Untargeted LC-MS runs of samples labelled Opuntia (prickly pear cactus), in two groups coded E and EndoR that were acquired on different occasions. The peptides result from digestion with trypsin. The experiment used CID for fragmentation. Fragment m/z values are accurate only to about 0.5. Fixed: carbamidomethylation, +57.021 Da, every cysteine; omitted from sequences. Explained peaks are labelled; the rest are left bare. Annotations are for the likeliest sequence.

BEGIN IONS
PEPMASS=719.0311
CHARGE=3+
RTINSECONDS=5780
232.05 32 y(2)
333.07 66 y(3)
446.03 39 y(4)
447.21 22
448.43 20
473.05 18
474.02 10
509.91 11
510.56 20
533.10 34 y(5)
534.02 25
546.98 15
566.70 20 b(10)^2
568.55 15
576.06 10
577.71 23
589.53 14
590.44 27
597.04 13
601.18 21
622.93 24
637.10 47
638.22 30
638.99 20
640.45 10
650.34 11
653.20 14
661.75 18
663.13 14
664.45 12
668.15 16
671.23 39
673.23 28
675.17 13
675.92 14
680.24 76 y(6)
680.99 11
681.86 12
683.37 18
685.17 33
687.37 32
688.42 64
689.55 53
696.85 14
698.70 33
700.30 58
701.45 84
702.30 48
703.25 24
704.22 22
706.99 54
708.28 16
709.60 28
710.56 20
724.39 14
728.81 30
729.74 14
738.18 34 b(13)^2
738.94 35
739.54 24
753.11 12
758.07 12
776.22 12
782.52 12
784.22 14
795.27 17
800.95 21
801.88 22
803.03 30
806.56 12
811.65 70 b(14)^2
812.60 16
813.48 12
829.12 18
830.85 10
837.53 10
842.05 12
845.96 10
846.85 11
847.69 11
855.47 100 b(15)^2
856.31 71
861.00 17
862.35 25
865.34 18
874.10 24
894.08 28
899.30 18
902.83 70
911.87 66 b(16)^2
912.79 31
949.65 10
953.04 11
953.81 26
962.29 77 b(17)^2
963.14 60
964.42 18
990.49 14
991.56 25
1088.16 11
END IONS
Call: DTDKPFLMAIEDVFSITGR
Confidence: confident
PTMs: none; Molecular formula: C96H151N23O31S; Theoretical neutral mass: 2154.0667 Da; Intensity explained: 23%; Neutral mass: 2154.071 Da; Stretches of unproven order: D1-I10, E11-V13, G18-R19